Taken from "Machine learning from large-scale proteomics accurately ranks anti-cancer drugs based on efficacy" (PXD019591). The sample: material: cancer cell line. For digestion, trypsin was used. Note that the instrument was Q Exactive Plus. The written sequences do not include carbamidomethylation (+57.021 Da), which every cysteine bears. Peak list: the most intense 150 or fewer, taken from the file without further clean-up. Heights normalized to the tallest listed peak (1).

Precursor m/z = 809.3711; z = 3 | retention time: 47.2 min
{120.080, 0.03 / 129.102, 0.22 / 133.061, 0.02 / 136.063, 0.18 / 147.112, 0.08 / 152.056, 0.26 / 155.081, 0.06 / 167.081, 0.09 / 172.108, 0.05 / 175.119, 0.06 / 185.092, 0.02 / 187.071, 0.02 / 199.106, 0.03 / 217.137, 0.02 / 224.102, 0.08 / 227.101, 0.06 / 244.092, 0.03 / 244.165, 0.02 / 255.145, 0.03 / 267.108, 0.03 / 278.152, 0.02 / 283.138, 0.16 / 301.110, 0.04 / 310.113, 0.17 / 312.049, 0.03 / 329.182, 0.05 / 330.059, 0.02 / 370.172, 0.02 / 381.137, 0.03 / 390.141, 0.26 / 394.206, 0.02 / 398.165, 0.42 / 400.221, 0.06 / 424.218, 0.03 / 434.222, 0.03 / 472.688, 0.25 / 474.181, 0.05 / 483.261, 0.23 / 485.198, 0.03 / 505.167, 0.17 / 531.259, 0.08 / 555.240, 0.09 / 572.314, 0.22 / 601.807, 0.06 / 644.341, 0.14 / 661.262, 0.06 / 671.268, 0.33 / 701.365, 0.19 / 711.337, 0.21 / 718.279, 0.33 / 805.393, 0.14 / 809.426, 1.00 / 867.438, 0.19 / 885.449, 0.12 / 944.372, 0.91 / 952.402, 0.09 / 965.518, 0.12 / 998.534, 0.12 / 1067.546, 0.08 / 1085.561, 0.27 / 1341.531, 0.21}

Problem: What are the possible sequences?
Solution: KAEAMLGPSLSPGQDPEGGVDY[Phospho]K (0.99)

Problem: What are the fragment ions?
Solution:
- 129.102: y1-H2O
- 147.112: y1
- 155.081: int. GP
- 167.081: int. PS-H2O
- 185.092: int. PS
- 187.071: int. EG
- 199.106: int. PE-CO
- 227.101: int. PE
- 244.092: int. QD
- 283.138: int. PGQ
- 329.182: b3
- 370.172: int. SPGQ
- 390.141: y2
- 398.165: int. PGQD
- 400.221: b4
- 434.222: b9-H2O++
- 472.688: y8++
- 505.167: y3
- 531.259: b5
- 555.240: int. PEGGVD
- 644.341: b6
- 661.262: y5
- 671.268: y12++
- 701.365: b7
- 718.279: y6
- 867.438: b9-H2O
- 885.449: b9
- 944.372: y8
- 998.534: b10
- 1067.546: b11-H2O
- 1085.561: b11
- 1341.531: y12

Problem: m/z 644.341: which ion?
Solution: That's b6 at m/z 644.341, in other words the first 6 residues (KAEAML), charge 1+.

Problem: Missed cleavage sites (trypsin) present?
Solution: Uncut after K1; total 1.

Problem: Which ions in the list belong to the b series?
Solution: b3, b4, b5, b6, b7, b9, b10 and b11.

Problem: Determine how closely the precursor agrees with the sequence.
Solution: The calculated value is m/z 809.3697, and the resulting error is +1.7 ppm.